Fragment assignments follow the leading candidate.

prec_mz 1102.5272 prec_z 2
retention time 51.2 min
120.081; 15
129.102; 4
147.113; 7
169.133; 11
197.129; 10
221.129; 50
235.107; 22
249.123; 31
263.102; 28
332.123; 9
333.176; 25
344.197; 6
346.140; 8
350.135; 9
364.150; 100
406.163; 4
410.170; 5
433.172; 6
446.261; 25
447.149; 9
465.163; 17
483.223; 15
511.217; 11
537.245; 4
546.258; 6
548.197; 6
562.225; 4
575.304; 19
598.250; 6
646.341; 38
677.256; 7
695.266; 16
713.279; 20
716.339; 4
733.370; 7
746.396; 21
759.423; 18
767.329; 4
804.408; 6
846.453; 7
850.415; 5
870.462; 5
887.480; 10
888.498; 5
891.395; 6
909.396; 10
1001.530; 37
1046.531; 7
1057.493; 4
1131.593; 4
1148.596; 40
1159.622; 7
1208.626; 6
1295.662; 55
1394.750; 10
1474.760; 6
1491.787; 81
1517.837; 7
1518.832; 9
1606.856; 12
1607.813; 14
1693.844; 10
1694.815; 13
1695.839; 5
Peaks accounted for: 364.15 is b3, 1491.79 is y13, 1295.66 is y11, 221.13 is a2, 1148.60 is y10, 646.34 is y6, 1001.53 is y9, 249.12 is b2, 263.10 is int FD, 333.18 is y3, 446.26 is y4, 235.11 is int FS, 746.40 is y13 2+, 713.28 is b6, 575.30 is y5, 759.42 is y7, 465.16 is int DFSD, 695.27 is b6-H2O, 120.08 is imm(F), 483.22 is a4, 511.22 is b4, 169.13 is int PV-CO, 1693.84 is y15, 197.13 is int PV, 887.48 is y8, 909.40 is b8, 350.14 is int DFS, 332.12 is int DFS-H2O, 346.14 is b3-H2O, 147.11 is y1, 733.37 is int PVFFNQ, 598.25 is b5, 1474.76 is y13-NH3, 344.20 is int PVF, 891.40 is b8-H2O, 870.46 is y8-NH3, 410.17 is int FDF, 129.10 is y1-H2O, 537.25 is int FFNQ
Possible peptides:
  TFDFSDPVFFNQIAELGEK (probable, 90%)
PTMs: none; Monoisotopic mass: 2203.0474 Da; Precursor mass error: -3.4 ppm; Protein's organism: Cellulophaga lytica; Precursor neutral mass: 2203.040 Da; Residues whose order the peaks leave open: T1-F2, P7-V8, G17-E18

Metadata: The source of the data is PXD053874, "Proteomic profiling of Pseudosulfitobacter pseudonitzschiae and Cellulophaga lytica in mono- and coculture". The study covers Cellulophaga lytica and Pseudosulfitobacter pseudonitzschiae. Recorded for this sample: material: cells from agar colonies; medium: RMAR agar (1.2% agar). The peptides come from proteins digested with trypsin. Fragmentation by HCD; spectra measured on Orbitrap Exploris 480.